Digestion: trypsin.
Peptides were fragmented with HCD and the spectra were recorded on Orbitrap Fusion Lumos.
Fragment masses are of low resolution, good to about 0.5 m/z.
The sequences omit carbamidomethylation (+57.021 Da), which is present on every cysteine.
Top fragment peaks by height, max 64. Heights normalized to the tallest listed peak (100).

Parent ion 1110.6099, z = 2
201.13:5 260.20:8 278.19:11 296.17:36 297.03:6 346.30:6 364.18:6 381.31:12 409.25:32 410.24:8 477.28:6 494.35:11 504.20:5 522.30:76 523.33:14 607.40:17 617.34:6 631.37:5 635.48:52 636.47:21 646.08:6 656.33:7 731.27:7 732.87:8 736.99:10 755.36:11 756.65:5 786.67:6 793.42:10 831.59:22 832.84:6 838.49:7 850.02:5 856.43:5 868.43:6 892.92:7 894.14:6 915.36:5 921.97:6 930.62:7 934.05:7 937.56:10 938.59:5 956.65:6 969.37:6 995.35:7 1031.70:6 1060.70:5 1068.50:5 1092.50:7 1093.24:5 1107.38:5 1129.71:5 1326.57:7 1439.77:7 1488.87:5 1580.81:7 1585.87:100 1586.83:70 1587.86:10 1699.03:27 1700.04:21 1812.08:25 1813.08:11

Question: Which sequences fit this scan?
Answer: ASHILLPTEEQAVTVIEEIK
Confidence: 99%

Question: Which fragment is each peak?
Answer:
mz,ion
260.20,y2
278.19,b3-H2O
296.17,b3
381.31,a4
409.25,b4
410.24,b4 13C
494.35,a5
504.20,b5-H2O
522.30,b5
523.33,b5 13C
607.40,a6
617.34,b6-H2O
631.37,y5
635.48,b6
636.47,b6 13C
793.42,y14 2+
831.59,y7
850.02,y15 2+
930.62,y8
1031.70,y18 2+
1129.71,y10
1488.87,y13
1585.87,y14
1586.83,y14 13C
1699.03,y15
1700.04,y15 13C
1812.08,y16
1813.08,y16 13C

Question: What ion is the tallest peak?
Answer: m/z 1585.87, ion y14, the last 14 residues (PTEEQAVTVIEEIK), charge 1+.

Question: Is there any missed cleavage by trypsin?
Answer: None were missed.

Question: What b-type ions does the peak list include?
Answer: b3, b4, b5 and b6.

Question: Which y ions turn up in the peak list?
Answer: y2, y5, y7, y8, y10, y13, y14, y15, y16 and y18.